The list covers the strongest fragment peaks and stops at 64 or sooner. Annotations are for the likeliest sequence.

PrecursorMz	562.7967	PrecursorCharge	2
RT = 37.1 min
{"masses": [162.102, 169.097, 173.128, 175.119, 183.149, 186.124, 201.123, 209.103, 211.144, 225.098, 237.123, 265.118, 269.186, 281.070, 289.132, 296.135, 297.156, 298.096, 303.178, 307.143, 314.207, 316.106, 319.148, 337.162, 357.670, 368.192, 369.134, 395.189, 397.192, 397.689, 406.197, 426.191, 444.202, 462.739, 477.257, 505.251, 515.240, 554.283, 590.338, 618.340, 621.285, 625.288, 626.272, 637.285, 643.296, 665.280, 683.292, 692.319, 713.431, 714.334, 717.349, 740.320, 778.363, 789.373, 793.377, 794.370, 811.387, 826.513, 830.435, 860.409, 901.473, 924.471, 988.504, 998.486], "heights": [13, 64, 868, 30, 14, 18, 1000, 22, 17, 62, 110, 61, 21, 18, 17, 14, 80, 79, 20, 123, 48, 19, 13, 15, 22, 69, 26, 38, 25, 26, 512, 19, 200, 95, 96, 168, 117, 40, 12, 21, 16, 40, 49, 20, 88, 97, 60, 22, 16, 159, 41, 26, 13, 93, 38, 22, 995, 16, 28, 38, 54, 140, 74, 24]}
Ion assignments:
y2 307.143
y3 444.202
y4 515.240
y5 643.296
y6 714.334
y6 2+ 357.670
y7 811.387
y7 2+ 406.197
y8 924.471
y8 2+ 462.739
b2 201.123
b3 314.207
y2-H2O 289.132
y3-H2O 426.191
y5-NH3 626.272
a2 173.128
prec-NH3 2+ 554.283
internal PA 169.097
internal IP-CO 183.149
internal AH 209.103
internal IP 211.144
internal PAQ 297.156
internal HC[+57.0215] 298.096
internal QAH 337.162
internal PAQA 368.192
internal AHC[+57.0215] 369.134
internal PAQAH 505.251
internal PAQAHC[+57.0215] 665.280
Interpretation: TVIPAQAHC[+57.0215]K
Probability: 99%
Also possible: none
Modifications: carbamidomethylation on C9
Calculated monoisotopic mass: 1123.5808 Da
Mass error: -1.7 ppm
Matched intensity: 80%
Backbone bonds with an ion: 7 of 9
Neutral mass: 1123.579 Da
Residues the ladder does not order: T1-V2, C9-K10
Further peaks fit a co-eluting peptide: HSALGVEEQR [z=2] - y1 175.119, b2 225.098, b3 296.135, y2 303.178, y6 717.349, y7 830.435, y8 901.473, y9 988.504

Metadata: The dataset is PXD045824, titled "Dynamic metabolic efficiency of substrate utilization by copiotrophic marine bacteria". The study covers Alteromonas macleodii and Ruegeria pomeroyi DSS-3. The proteins had been digested by trypsin. The spectra were recorded on Orbitrap Fusion.